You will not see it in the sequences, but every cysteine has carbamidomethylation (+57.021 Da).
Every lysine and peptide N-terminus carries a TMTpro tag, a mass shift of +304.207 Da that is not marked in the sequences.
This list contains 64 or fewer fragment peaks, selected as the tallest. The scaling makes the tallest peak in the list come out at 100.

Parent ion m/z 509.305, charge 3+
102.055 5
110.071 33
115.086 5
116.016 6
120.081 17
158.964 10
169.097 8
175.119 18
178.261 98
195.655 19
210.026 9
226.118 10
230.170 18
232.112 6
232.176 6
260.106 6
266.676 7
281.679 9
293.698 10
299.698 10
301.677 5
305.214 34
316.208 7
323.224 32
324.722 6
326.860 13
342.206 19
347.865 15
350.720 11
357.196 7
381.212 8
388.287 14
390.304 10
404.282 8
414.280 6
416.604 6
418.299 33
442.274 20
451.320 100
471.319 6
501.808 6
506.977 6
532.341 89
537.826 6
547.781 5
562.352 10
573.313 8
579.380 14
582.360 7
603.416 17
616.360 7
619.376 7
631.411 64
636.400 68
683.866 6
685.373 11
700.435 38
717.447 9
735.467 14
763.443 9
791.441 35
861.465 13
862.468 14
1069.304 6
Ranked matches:
* INVCVGQK (confident, 99%)
Formula: C54[13C]14H118N14[15N]4O18S
Theoretical neutral mass: 1524.8943 Da
Explained intensity: 46%
Bond coverage: 7 of 7
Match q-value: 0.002
Protein match: WD repeat-containing protein 37 (Wdr37, Q8CBE3)
Residues: 416-423
Protein's organism: Mus musculus
Precursor neutral mass: 1524.893 Da
Order taken from the database: none
Labelled peaks: 232.11 (VC-CO internal); 260.11 (VC internal); 281.68 (y2-NH3²⁺); 305.21 (tag ion); 390.30 (a1); 418.30 (b1); 451.32 (y1); 532.34 (b2); 562.35 (y2-NH3); 579.38 (y2); 603.42 (a3); 619.38 (y3-NH3); 631.41 (b3); 636.40 (y3); 735.47 (y4); 763.44 (a4); 791.44 (b4)

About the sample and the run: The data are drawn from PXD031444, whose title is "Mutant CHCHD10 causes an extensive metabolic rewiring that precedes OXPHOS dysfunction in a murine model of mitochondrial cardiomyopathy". The sample under study is from Mus musculus. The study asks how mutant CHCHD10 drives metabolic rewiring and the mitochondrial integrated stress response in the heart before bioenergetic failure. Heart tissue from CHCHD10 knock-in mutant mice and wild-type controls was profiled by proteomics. Recorded for this sample: material: heart. Protein cleavage by trypsin. Tandem mass spectra were obtained on Orbitrap Fusion Lumos by means of HCD fragmentation.